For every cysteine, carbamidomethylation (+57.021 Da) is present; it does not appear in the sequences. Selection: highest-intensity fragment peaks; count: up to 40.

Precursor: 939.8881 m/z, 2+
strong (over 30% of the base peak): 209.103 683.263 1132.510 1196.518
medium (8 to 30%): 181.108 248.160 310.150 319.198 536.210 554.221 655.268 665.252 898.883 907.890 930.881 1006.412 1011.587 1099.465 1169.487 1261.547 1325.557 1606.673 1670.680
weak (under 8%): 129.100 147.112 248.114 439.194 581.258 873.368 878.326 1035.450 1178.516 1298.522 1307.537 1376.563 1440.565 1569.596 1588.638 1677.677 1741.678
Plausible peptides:
#1 HATEDEPPEYEM[Oxidation]DATK (confidence 99%)
Modifications: oxidation on M12
Formula: C78H115N19O33S
Precursor error: -0.5 ppm
Cleavages seen: 12 of 15
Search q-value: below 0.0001
Precursor neutral mass: 1877.762 Da
Residues the ladder does not order: H1-A2, P8-E9, M12-D13
Peak annotations: y1 147.112; a2 181.108; b2 209.103; y2 248.160; b3 310.150; y3 319.198; b4 439.194; b5-H2O 536.210; b5 554.221; y5 581.258; a6 655.268; b6-H2O 665.252; b6 683.263; y7 873.368; prec-CH4SO 2+ 907.890; prec-H2O 2+ 930.881; b9 1006.412; y9 1099.465; y10-CH4SO 1132.510; b10 1169.487; y10-H2O 1178.516; y10 1196.518; b11 1298.522; y11-H2O 1307.537; y11 1325.557; y12 1440.565; y14-CH4SO 1606.673; y14 1670.680

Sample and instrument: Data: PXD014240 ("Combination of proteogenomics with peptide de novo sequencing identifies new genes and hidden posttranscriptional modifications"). Organism of origin: Sordaria macrospora. Sample conditions: strain: R19027 (wild type); genotype: wild type; genome: PRJNA391581; material: mycelium; time: 7 days; medium: BMM liquid medium; method: trypsin digestion, pH 8. The protease used was trypsin.